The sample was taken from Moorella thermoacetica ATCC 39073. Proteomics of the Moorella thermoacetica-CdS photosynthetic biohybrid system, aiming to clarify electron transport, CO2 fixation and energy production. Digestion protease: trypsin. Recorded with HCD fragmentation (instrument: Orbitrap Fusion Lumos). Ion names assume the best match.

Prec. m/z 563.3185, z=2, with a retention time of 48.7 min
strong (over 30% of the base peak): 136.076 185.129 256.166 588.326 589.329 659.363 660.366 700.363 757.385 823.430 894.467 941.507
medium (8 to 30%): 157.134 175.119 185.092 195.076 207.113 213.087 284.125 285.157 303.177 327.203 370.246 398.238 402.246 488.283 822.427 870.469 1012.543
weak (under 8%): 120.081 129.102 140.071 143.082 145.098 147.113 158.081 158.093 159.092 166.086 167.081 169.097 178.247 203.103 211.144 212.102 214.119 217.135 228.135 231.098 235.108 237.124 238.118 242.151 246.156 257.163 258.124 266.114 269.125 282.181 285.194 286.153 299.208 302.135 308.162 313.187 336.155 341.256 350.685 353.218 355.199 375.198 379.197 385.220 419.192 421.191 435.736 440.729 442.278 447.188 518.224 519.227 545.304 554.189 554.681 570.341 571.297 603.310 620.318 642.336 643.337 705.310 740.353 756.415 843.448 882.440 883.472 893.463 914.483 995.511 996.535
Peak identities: y1 +R at 175.119 | y2 +A at 246.156 | y3 +E at 375.198 | y4 +L at 488.283 | y5 +D at 603.310 | y6 +P at 700.363 | y6++ at 350.685 | y7 +G at 757.385 | y7++ at 379.197 | y8 +I at 870.469 | y8++ at 435.736 | y9 +A at 941.507 | y10 +A at 1012.543 | b2 +IA at 185.129 | b3 +A at 256.166 | y1-NH3 at 158.093 | y7-NH3 at 740.353 | y10-NH3 at 995.511 | a2 at 157.134 | int(AIG) at 242.151 | int(AAIG) at 313.187
Proposed peptides:
  IAAIGPDLEAR (prob. 99%)
Monoisotopic mass: 1124.6190 Da
Precursor mass error: +3.1 ppm
Precursor neutral mass: 1124.622 Da
Order not fixed by the main ion series: none
Likely interfering peptide: ETAYAWVQR/2 at m/z 562.28, with b2 at 231.098 | b3 at 302.135 | y2 at 303.177 | y3 at 402.246 | y4 at 588.326 | y5 at 659.363 | y6 at 822.427 | y7 at 893.463